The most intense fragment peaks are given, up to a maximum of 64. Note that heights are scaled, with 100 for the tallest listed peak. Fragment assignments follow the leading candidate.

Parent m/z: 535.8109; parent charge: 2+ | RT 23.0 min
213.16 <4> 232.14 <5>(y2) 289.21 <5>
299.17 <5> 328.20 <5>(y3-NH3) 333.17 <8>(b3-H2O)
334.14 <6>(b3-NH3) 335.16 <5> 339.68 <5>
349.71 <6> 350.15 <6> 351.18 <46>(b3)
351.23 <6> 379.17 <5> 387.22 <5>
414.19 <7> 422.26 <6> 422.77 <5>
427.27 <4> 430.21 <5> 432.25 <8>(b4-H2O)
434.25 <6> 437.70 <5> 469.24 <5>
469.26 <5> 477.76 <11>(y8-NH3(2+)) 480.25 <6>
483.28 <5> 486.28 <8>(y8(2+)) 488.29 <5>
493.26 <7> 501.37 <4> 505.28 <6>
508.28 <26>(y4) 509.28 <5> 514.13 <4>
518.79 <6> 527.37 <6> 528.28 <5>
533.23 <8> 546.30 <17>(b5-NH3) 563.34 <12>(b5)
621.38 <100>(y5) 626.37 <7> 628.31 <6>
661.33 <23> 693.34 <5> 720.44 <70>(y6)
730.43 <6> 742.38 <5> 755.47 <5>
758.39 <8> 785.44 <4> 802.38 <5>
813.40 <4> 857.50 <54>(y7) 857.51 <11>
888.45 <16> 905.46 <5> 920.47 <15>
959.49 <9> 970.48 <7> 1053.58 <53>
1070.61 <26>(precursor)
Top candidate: VNHVLYLGR
ID confidence: almost certain
Could also be: none close
Mods: none
Precursor error: +3.7 ppm
Intensity explained: 53%
Bonds covered: 6 of 8
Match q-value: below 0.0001
Source protein: Glutamine--fructose-6-phosphate aminotransferase [isomerizing] (glmS, Q577Y1)
Protein positions: 462-470
Observed mass: 1069.607 Da

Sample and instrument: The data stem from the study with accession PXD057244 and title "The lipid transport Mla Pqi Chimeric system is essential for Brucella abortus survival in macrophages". Taxonomy: Brucella abortus. Proteins were digested with trypsin. Tandem mass spectra were obtained on timsTOF Pro.